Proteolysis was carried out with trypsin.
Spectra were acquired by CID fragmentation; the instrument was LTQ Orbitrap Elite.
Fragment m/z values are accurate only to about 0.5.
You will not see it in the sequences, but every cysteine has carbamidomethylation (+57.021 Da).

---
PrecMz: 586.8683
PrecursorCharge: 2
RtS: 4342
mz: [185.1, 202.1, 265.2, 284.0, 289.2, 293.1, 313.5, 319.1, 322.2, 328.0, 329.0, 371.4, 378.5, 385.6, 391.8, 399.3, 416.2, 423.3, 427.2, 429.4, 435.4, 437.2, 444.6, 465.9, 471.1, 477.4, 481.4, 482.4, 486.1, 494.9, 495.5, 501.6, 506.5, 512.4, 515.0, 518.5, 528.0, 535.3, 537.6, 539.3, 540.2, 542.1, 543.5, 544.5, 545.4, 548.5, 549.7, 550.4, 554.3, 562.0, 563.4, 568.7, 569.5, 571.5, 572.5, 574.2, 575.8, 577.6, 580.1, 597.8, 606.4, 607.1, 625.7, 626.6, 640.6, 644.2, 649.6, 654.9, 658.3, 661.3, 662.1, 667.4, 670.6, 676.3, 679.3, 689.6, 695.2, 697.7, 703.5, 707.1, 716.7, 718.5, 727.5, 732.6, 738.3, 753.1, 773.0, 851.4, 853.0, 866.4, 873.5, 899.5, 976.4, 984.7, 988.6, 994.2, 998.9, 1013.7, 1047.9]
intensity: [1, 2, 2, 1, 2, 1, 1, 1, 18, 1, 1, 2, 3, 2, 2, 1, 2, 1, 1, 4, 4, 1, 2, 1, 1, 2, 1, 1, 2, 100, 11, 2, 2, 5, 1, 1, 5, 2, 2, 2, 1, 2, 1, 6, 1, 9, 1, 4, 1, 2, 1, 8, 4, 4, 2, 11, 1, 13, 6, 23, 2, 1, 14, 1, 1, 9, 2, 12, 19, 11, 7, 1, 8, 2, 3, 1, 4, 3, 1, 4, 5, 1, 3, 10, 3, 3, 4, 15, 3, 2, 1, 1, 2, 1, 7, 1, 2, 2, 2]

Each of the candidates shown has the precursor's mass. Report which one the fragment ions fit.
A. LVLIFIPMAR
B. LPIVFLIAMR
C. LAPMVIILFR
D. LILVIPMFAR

Candidate C.

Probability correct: 95%
Peak annotations: 322.2 (y2), 435.4 (y3), 494.9 (y8²⁺), 512.4 (b5), 548.5 (y4), 577.6 (prec-H2O²⁺), 661.3 (y5), 738.3 (b7), 851.4 (b8), 988.6 (y8)